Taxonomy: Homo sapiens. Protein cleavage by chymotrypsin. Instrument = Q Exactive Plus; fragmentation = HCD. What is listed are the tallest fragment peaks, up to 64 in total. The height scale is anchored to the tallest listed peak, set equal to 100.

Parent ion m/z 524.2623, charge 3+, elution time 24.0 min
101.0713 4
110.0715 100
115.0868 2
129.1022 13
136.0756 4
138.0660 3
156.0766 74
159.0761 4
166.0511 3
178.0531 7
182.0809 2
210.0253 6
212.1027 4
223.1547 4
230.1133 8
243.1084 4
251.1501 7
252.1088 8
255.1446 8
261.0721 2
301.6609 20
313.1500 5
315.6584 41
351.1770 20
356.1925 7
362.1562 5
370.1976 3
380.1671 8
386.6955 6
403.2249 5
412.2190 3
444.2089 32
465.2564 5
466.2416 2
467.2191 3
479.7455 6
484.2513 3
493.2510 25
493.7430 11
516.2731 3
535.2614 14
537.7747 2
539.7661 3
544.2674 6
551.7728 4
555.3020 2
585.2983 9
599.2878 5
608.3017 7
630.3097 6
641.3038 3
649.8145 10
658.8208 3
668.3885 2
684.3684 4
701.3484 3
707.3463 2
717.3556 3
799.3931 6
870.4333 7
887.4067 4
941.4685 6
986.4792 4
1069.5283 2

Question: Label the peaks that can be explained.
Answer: 156.0766 y1, 255.1446 y2, 356.1925 y3, 484.2513 y4, 585.2983 y5, 684.3684 y6, 799.3931 y7, 870.4333 y8, 941.4685 y9, 539.7661 y10²⁺, 717.3556 y13²⁺, 252.1088 b2, 380.1671 b3, 493.2510 b4, 630.3097 b5, 315.6584 b5²⁺, 701.3484 b6, 351.1770 b6²⁺, 386.6955 b7²⁺, 887.4067 b8, 444.2089 b8²⁺, 986.4792 b9, 493.7430 b9²⁺, 544.2674 b10²⁺, 608.3017 b11²⁺, 658.8208 b12²⁺, 138.0660 y1-H2O, 466.2416 y4-H2O, 467.2191 y4-NH3, 362.1562 b3-H2O, 535.2614 b10-H2O²⁺, 599.2878 b11-H2O²⁺, 649.8145 b12-H2O²⁺, 465.2564 a4, 212.1027 int TQ-H2O, 223.1547 int IH-CO, 230.1133 int TQ, 243.1084 int NQ, 251.1501 int IH, 101.0713 imm(Q), 110.0715 imm(H)

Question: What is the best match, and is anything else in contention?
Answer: HNQIHAADVTQTVH (99%)

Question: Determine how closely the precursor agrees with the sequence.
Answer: Using the theoretical m/z of 524.2622, one obtains an error of +0.2 ppm.